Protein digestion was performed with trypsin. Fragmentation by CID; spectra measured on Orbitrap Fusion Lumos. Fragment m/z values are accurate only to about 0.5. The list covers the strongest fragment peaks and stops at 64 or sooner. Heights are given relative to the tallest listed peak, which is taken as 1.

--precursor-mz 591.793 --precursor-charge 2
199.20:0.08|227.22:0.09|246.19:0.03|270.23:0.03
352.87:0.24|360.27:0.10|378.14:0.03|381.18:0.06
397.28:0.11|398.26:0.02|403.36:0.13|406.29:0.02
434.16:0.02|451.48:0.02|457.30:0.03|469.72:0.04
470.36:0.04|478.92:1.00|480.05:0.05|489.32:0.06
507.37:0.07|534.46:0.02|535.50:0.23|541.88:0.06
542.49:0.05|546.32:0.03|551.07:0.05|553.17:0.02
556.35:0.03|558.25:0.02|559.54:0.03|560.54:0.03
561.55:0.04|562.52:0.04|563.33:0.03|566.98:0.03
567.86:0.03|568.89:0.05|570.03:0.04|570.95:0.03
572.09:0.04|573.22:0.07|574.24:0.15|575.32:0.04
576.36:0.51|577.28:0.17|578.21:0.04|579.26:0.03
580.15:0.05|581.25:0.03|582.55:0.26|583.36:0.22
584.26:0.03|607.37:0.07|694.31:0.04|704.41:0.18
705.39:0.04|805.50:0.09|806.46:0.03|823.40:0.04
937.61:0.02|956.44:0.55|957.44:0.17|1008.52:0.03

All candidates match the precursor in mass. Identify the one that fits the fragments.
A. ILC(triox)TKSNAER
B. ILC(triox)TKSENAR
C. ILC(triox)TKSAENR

Selected: B, ILC(triox)TKSENAR.

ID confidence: very likely
Peak labels:
* 199.20 = a2
* 227.22 = b2
* 246.19 = y2
* 352.87 = y6++
* 360.27 = y3
* 378.14 = b3
* 403.36 = y7++ or b7-H2O++
* 478.92 = y8++
* 489.32 = y4
* 535.50 = y9++
* 558.25 = y5-H2O
* 576.36 = y5
* 577.28 = y5 13C
* 607.37 = b5
* 694.31 = b6
* 704.41 = y6
* 705.39 = y6 13C
* 805.50 = y7
* 823.40 = b7
* 937.61 = b8
* 956.44 = y8
* 957.44 = y8 13C
* 1008.52 = b9